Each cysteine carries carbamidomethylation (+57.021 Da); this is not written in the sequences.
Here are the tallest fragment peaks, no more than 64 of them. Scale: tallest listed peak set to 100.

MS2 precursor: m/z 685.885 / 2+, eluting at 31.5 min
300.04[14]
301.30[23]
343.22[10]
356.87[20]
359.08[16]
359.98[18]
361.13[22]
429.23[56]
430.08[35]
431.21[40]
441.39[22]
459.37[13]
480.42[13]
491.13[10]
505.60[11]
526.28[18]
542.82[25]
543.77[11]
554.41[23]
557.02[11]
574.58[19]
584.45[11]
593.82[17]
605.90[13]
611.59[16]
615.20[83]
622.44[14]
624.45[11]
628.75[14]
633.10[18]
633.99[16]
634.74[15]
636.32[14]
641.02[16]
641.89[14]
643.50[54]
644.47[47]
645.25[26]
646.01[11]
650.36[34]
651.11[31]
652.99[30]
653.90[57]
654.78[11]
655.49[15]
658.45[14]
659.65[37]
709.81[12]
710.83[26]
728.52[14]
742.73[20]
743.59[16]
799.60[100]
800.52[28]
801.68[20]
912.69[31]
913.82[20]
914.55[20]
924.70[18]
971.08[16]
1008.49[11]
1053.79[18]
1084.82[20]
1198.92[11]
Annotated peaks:
| m/z | ion |
|---|---|
| 799.60 | y8 |
| 615.20 | y13^2 |
| 429.23 | y4 |
| 643.50 | y6 |
| 650.36 | y14^2 |
| 912.69 | y9 |
| 800.52 | y8 M+1 |
| 554.41 | b7-18 |
| 301.30 | y3 |
| 914.55 | a11 |
| 913.82 | y9 M+1 |
| 1084.82 | y11 |
| 728.52 | b9 |
| 459.37 | b6 |
Rank 1: AAGSGDLGVTIKGPK
How sure: secure, 99%
Mods: none
Formula: C59H103N17O20
Matched intensity: 35%
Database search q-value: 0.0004
Protein's organism: Gallus gallus
Observed mass: 1369.755 Da
Stretches of unproven order: G3-S4, G5-D6, G8-V9, T10-I11, G13-K15

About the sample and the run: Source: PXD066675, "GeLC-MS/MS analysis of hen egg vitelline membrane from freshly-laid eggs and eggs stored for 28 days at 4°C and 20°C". The sample analysed here came from Gallus gallus. The digest was prepared with trypsin. Spectra from LTQ Orbitrap Velos. Fragment tolerance: 0.5 m/z.